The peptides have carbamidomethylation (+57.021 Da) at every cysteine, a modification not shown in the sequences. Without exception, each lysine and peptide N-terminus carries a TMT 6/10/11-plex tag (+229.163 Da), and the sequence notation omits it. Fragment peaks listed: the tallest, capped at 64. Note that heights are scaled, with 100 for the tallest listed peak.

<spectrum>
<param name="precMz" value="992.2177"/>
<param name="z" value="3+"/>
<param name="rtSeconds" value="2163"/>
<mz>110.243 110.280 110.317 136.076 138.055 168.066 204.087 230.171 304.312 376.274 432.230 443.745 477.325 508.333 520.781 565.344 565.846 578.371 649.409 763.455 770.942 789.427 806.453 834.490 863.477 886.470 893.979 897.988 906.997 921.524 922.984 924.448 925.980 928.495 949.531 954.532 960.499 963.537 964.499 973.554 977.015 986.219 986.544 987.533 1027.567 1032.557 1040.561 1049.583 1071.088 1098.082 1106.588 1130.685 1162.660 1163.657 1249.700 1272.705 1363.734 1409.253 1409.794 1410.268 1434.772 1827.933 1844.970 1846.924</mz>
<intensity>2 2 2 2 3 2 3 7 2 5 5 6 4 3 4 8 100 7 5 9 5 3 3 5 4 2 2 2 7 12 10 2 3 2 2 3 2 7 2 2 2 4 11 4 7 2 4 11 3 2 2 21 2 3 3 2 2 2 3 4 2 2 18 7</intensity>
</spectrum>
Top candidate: SDILKDPPSEANSIQSANATTK, 0.99
Modified residues: only the fixed ones | Formula: C119[13C]12H219N30[15N]3O44 | Explained intensity: 77% | Backbone bonds with an ion: 15 of 21 | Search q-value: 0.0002 | Stretches of unproven order: S1-D2, I3-K5, P7-E10
Labelled peaks: cleaved tag at 230.17, y(1) at 376.27, b(2) at 432.23, y(2) at 477.33, b(5)^2+ at 508.33, b(6)^2+ at 565.85, y(3) at 578.37, y(4) at 649.41, y(5) at 763.46, b(10)^2+ at 770.94, b(11)^2+ at 806.45, y(6) at 834.49, b(12)^2+ at 863.48, b(13)-H2O^2+ at 897.99, b(13)^2+ at 907.00, y(7) at 921.52, y(16)^2+ at 922.98, b(14)-H2O^2+ at 954.53, b(14)^2+ at 963.54, parent-H2O^3+ at 986.22, parent-NH3^3+ at 986.54, b(15)^2+ at 1027.57, y(8)-NH3 at 1032.56, y(8) at 1049.58, b(16)^2+ at 1071.09, b(17)-NH3^2+ at 1098.08, b(6) at 1130.69, y(9) at 1162.66, y(10) at 1249.70, y(11) at 1363.73, y(12) at 1434.77, y(16)-NH3 at 1827.93, y(16) at 1844.97

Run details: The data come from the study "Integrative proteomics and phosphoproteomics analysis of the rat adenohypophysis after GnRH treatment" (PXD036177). The sample was sourced from Rattus norvegicus. Protein cleavage by trypsin. Peptides were fragmented with HCD and the spectra were recorded on Q Exactive HF.